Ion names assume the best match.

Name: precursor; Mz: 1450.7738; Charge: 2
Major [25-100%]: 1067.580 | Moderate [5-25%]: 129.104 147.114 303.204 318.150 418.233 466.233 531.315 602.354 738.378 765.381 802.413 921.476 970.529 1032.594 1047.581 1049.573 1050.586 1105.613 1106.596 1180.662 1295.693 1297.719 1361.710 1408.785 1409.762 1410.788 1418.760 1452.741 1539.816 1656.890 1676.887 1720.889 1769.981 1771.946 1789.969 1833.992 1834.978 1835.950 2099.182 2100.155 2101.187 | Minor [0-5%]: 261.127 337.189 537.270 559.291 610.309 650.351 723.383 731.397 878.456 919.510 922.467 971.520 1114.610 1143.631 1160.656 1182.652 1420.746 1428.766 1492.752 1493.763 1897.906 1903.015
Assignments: 147.114 y1 +K, 303.204 y3 +GV, 418.233 y4 +N(+0.98), 531.315 y5 +L, 602.354 y6 +A, 731.397 y7 +E, 970.529 y10 +PAA, 1067.580 y11 +P, 1180.662 y12 +I, 1295.693 y13 +D, 1408.785 y14 +L, 1539.816 y15 +M, 1676.887 y16 +H, 1789.969 y17 +L, 2099.182 y20 +PVI, 318.150 b3 +GIM(+15.99), 559.291 b6 +LGA, 1492.752 b14, 1720.889 b16 +LD, 1833.992 b17 +I, 129.104 y1-H2O, 1049.573 y11-H2O, 1771.946 y17-H2O, 1105.613 y21-NH3++, 1428.766 b14-CH4SO, 738.378 b14-NH3++, 1656.890 b16-CH4SO, 1769.981 b17-CH4SO, 261.127 internal-IM(+15.99), 337.189 internal-PPAA, 466.233 internal-PPAAE, 537.270 internal-PPAAEA, 1493.763 b14 13C
Likeliest peptide: GIM(+15.99)LGADQPVILHMLDIPPAAEALN(+0.98)GVK
Match probability: 99%
Chemical formula: C129H214N32O39S2 | Mass error: +4.9 ppm | Explained intensity: 62% | Residues the ladder does not order: G1-M3, L4-A6, D7-Q8, P9-I11, P19-A21, G26-V27

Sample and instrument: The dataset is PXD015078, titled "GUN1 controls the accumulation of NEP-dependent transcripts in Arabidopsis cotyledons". Taxonomy: Arabidopsis thaliana. Sample conditions: strain: Col-0; genotype: wild type; material: seedlings (cotyledons); treatment: lincomycin; time: 6 days after sowing; extract: soluble protein fraction. For digestion, trypsin was used. Acquired on Q Exactive.